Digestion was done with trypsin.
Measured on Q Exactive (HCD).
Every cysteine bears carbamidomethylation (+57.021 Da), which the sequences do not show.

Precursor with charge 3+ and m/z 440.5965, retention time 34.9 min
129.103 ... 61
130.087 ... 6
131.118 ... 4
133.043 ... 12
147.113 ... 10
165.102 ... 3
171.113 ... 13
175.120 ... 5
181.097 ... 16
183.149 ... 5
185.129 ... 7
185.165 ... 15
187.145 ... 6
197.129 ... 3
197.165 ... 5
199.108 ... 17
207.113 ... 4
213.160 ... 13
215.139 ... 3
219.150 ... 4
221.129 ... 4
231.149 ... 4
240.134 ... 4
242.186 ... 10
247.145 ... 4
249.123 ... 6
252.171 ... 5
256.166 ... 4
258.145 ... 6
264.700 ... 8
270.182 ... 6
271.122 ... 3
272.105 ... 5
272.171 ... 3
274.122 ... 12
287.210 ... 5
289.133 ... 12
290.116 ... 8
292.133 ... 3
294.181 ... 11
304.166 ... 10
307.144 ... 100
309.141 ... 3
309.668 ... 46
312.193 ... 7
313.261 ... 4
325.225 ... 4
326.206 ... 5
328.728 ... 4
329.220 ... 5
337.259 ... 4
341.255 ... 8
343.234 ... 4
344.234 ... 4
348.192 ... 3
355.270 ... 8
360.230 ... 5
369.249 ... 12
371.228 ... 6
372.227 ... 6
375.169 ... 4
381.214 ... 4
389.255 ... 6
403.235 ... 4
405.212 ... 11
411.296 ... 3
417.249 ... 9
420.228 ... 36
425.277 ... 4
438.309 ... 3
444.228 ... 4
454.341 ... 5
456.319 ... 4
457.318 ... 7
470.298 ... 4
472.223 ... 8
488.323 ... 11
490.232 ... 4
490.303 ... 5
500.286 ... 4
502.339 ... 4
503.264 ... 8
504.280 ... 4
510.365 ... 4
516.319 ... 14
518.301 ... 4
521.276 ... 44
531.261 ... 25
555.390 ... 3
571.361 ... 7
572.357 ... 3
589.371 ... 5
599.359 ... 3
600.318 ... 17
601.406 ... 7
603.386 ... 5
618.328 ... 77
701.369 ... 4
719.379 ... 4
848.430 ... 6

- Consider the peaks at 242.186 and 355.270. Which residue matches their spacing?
  A gap of 113.084 fits leucine or isoleucine (L/I), residue mass 113.084.

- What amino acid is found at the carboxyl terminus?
  Residue: lysine (K).

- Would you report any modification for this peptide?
  Negative.

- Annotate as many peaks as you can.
  147.113: y1 +K, 307.144: y2 +C, 420.228: y3 +I, 521.276: y4 +T, 618.328: y5 +P, 309.668: y5++, 719.379: y6 +T, 242.186: b2 +IK, 355.270: b3 +I, 454.341: b4 +V, 601.406: b5 +F, 129.103: y1-H2O, 130.087: y1-NH3, 289.133: y2-H2O, 290.116: y2-NH3, 503.264: y4-H2O, 600.318: y5-H2O, 701.369: y6-H2O, 848.430: y7-H2O, 337.259: b3-H2O, 171.113: internal-TP-CO, 181.097: internal-TP-H2O, 185.165: internal-IV-CO, 187.145: internal-TI-CO, 197.129: internal-TI-H2O, 199.108: internal-TP, 213.160: internal-IV, 215.139: internal-TI, 219.150: internal-VF-CO, 221.129: internal-FT-CO, 247.145: internal-VF, 249.123: internal-FT, 274.122: internal-IC, 294.181: internal-PTI-H2O, 312.193: internal-PTI, 341.255: internal-KIV, 348.192: internal-VFT, 360.230: internal-IVF, 375.169: internal-TIC, 472.223: internal-PTIC, 488.323: internal-KIVF, 133.043: C(cam) immonium

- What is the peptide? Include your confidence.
  - IKIVFTPTICK	0.99

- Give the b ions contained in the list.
  b2, b3, b4 and b5.

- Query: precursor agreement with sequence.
  The computed m/z is 440.5967; the error is therefore -0.5 ppm.

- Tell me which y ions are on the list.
  y1, y2, y3, y4, y5 and y6.